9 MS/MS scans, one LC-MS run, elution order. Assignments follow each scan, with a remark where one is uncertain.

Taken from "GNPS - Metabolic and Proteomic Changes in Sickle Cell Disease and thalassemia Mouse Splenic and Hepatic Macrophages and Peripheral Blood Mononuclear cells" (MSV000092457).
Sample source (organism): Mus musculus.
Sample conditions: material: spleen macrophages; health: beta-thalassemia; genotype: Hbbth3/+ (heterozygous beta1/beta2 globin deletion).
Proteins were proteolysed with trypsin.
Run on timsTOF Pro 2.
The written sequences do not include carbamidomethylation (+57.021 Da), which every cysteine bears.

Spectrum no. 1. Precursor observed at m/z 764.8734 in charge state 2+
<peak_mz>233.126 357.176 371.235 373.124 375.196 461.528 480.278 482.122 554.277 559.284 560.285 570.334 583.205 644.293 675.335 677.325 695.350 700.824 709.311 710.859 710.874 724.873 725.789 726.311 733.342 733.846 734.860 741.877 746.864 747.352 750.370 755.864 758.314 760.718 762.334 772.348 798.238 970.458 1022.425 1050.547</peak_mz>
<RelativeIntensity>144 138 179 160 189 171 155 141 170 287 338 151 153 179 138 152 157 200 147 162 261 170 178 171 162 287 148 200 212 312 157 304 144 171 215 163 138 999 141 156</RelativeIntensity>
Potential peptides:
1. ITRPGNTDDPSGGNK | 60%
Assigned peaks: b3+ = 371.235, y4+ = 375.196, y6+ = 559.284, precursor-H2O++ = 755.864, b9+ = 970.458

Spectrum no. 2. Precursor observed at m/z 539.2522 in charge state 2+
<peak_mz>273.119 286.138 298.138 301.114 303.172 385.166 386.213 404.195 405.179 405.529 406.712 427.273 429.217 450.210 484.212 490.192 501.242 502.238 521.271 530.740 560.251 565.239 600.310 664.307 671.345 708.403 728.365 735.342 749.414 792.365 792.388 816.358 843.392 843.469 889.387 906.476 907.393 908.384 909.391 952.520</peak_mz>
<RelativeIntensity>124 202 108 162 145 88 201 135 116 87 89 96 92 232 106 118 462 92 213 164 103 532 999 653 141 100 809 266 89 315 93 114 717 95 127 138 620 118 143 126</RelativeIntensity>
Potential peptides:
1. GLDGAVDM[Oxidation]GAR | 99%
Assigned peaks: b3+ = 286.138, y3+ = 303.172, y4-CH4SO+ = 386.213, y4+ = 450.210, y5-CH4SO+ = 501.242, precursor-NH3++ = 530.740, y5+ = 565.239, y6-CH4SO+ = 600.310, y6+ = 664.307, y7-CH4SO+ = 671.345, y8-CH4SO+ = 728.365, y7+ = 735.342, y8+ = 792.365, y9-CH4SO+ = 843.392, y9-H2O+ = 889.387, y9+ = 907.393

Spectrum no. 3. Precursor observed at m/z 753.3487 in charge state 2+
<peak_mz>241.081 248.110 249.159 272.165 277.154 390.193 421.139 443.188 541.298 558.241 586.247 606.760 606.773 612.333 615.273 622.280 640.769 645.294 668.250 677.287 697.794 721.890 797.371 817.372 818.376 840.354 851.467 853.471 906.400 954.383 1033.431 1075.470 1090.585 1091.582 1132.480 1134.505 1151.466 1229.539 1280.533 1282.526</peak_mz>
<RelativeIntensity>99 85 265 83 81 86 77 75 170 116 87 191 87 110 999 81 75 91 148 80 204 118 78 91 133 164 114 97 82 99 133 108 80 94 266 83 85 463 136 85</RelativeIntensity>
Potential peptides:
1. IYPGSGNTYYNEK | 90%
Assigned peaks: a2+ = 249.159, b2+ = 277.154, y3+ = 390.193, y10-NH3++ = 558.241, y11-NH3++ = 606.760, y11++ = 615.273, y6+ = 817.372, y9+ = 1075.470, y10+ = 1132.480, y11+ = 1229.539

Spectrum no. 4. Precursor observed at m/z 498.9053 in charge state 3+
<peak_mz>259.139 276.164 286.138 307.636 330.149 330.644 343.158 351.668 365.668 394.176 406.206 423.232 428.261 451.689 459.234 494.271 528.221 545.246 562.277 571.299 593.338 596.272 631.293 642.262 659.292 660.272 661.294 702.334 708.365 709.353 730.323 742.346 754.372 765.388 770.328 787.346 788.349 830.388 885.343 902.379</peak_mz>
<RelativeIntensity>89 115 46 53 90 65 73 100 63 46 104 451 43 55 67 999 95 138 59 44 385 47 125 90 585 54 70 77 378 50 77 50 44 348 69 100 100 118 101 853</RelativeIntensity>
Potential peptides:
1. CLRDNAGDVAFTR | 99%
Assigned peaks: y2-NH3+ = 259.139, y2+ = 276.164, internal-DVA = 286.138, b5++ = 330.149, internal-AGDV = 343.158, b6++ = 365.668, b7++ = 394.176, y3-NH3+ = 406.206, y3+ = 423.232, b8++ = 451.689, y4+ = 494.271, b4-NH3+ = 528.221, b4+ = 545.246, y5+ = 593.338, a5+ = 631.293, b5-NH3+ = 642.262, b5+ = 659.292, a6+ = 702.334, y6+ = 708.365, b6+ = 730.323, y7+ = 765.388, b7-NH3+ = 770.328, b7+ = 787.346, b7+ iso1 = 788.349, b8-NH3+ = 885.343, b8+ = 902.379

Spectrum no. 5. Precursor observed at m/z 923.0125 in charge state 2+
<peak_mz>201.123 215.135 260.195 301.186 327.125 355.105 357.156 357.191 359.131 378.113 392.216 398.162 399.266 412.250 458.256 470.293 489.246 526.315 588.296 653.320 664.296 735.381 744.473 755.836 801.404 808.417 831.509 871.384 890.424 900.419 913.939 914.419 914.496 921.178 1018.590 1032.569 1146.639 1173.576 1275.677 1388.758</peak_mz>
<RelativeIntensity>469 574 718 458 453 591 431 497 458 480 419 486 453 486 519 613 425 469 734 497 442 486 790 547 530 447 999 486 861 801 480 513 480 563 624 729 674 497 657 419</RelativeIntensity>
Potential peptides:
1. TKEVIQEWSLTNIKR | 90%
Assigned peaks: y3-NH3+ = 399.266, b4+ = 458.256, y6+ = 744.473, y7+ = 831.509, precursor-NH3++ = 914.496, y9+ = 1146.639

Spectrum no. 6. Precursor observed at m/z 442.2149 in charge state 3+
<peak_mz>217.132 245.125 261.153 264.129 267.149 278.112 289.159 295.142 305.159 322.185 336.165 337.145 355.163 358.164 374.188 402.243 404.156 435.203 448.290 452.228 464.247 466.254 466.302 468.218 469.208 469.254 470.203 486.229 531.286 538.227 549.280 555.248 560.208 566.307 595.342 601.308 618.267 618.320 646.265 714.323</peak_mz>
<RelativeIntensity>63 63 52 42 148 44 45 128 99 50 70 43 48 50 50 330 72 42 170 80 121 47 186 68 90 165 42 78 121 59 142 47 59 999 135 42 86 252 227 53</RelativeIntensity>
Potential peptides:
1. NQKDCIPFFR | 99%
Assigned peaks: internal-FF-CO = 267.149, internal-FF = 295.142, y2-NH3+ = 305.159, y2+ = 322.185, internal-KDC = 404.156, y3-NH3+ = 452.228, b4-H2O+ = 468.218, b4-NH3+ = 469.208, y3+ = 469.254, b4+ = 486.229, y4-NH3+ = 549.280, y4+ = 566.307, a5+ = 618.267, b5+ = 646.265

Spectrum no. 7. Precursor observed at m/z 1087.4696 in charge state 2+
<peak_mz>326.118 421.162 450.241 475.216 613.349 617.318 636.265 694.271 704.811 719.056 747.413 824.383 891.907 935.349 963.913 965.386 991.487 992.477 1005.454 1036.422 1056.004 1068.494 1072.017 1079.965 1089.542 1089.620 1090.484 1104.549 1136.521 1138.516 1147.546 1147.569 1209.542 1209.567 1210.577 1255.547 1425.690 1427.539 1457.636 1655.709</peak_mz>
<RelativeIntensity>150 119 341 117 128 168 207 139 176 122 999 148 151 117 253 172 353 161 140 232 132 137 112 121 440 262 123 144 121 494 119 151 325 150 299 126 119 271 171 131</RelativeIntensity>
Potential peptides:
1. FTNASDDDVAM[Oxidation]DEPSLQFR | 90%
Assigned peaks: y3+ = 450.241, b6+ = 636.265, y6+ = 747.413, b9+ = 965.386, y8+ = 991.487, b10+ = 1036.422, y9+ = 1138.516, y10+ = 1209.567, b13+ = 1427.539

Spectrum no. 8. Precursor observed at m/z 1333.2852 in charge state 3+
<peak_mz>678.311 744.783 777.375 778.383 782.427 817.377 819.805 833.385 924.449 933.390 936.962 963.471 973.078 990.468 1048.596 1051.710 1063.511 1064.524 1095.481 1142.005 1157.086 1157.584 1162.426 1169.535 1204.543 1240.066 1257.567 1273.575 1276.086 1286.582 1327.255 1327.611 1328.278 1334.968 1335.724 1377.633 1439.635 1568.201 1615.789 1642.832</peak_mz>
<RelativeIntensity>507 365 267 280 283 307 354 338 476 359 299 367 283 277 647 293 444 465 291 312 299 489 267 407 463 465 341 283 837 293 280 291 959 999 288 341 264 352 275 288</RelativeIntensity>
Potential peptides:
1. LDPQLQLHCSDEIANLCAEEAAAQEQTGQVEECLK | 60%
Assigned peaks: y5+ = 678.311, y6+ = 777.375, b16++ = 924.449, y9+ = 1063.511, y9+ iso1 = 1064.524, b21++ = 1204.543, b22++ = 1240.066, precursor-NH3+++ = 1327.611

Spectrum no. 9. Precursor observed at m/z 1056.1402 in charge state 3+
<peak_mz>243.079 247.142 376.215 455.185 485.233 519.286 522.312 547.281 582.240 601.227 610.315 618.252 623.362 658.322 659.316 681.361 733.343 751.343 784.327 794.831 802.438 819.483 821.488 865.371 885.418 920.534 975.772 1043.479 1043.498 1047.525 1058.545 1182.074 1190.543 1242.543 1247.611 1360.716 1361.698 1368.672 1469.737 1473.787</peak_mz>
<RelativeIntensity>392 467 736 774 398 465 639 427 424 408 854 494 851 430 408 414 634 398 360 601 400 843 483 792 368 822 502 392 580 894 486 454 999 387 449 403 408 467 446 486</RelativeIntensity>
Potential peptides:
1. NNPEYSSFFGVMGASSAMVFSAM[Oxidation]GAAYGTAK | 90%
Assigned peaks: y4+ = 376.215, b4+ = 455.185, b5-NH3+ = 601.227, y6+ = 610.315, b5+ = 618.252, y7+ = 681.361, y9+ = 885.418, y11+ = 1043.479, y12+ = 1190.543, b11+ = 1242.543